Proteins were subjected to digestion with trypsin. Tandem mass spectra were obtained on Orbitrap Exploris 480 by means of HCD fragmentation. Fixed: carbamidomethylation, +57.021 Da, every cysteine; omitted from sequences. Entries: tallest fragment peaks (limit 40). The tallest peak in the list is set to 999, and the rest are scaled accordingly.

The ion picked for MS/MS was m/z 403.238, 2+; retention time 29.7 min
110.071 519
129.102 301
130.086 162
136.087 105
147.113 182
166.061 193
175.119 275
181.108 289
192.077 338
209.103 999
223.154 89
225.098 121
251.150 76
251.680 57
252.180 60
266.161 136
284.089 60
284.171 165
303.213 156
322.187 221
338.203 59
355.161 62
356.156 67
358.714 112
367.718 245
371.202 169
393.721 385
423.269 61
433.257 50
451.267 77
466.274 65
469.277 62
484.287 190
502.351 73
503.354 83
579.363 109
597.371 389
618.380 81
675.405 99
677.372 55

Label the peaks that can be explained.
147.113 (y1 +K), 284.171 (y2 +H), 371.202 (y3 +S), 484.287 (y4 +L), 597.371 (y5 +I), 367.718 (y6++ +H), 209.103 (b2 +AH), 322.187 (b3 +I), 129.102 (y1-H2O), 130.086 (y1-NH3), 266.161 (y2-H2O), 466.274 (y4-H2O), 579.363 (y5-H2O), 358.714 (y6-H2O++), 181.108 (a2), 223.154 (int(HI-CO)), 225.098 (int(SH)), 251.150 (int(HI)), 451.267 (int(HILS)), 110.071 (immonium H)

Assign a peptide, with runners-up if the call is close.
1. AHILSHK [very strong]

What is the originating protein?
FERM, ARHGEF and pleckstrin domain-containing protein 1 (Farp1, F8VPU2), residues 1037 to 1043.